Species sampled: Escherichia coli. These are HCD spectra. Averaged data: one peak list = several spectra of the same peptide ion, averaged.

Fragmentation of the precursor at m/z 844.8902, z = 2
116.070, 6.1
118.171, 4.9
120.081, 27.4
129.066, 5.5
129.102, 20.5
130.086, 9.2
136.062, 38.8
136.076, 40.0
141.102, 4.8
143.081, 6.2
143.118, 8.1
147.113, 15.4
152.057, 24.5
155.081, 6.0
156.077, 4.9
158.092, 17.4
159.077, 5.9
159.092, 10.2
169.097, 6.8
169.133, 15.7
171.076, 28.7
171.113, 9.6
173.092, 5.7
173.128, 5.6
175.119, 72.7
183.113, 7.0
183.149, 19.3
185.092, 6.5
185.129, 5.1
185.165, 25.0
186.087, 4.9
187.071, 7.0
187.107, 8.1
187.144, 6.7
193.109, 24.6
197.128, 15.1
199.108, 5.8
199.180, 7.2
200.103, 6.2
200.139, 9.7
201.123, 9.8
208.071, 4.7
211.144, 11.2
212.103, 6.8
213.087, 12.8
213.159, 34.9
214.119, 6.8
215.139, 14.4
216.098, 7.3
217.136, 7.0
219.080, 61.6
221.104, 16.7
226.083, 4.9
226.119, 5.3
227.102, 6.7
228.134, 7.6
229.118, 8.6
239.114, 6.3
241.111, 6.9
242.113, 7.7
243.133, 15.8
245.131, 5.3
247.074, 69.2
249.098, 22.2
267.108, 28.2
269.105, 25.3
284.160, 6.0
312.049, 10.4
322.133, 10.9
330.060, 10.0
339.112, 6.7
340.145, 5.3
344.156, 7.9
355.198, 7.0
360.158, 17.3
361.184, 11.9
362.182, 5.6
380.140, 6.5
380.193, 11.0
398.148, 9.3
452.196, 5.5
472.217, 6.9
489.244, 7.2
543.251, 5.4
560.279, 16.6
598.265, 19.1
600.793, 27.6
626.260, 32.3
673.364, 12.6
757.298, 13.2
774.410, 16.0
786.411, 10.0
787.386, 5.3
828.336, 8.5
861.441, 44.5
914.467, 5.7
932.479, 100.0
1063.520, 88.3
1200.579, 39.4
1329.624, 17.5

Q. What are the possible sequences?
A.
#1 DMLEHMASTLAQGER (0.99)

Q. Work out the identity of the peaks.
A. y(1)-NH3 = 158.092, int(AS) = 159.077, y(1) = 175.119, int(LA) = 185.129, int(QG) = 186.087, int(GE) = 187.071, int(TL-CO) = 187.144, int(TL-H2O) = 197.128, int(AQ) = 200.103, int(TL) = 215.139, int(ML-CO) = 217.136, a(2) = 219.080, int(EH-CO) = 239.114, int(HM-CO) = 241.111, int(LE) = 243.133, int(ML) = 245.131, b(2) = 247.074, int(EH-H2O) = 249.098, int(EH) = 267.108, int(HM) = 269.105, int(HMA) = 340.145, y(3)-NH3 = 344.156, b(3) = 360.158, y(3) = 361.184, int(LEH-H2O) = 362.182, int(EHM-H2O) = 380.140, int(LEH) = 380.193, int(EHM) = 398.148, y(4)-NH3 = 472.217, y(4) = 489.244, y(5)-NH3 = 543.251, y(5) = 560.279, a(5) = 598.265, b(5) = 626.260, y(6) = 673.364, b(6) = 757.298, y(7) = 774.410, b(7) = 828.336, y(8) = 861.441, y(9)-H2O = 914.467, y(9) = 932.479, y(10) = 1063.520, y(12) = 1329.624

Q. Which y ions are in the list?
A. y1, y3, y4, y5, y6, y7, y8, y9, y10 and y12.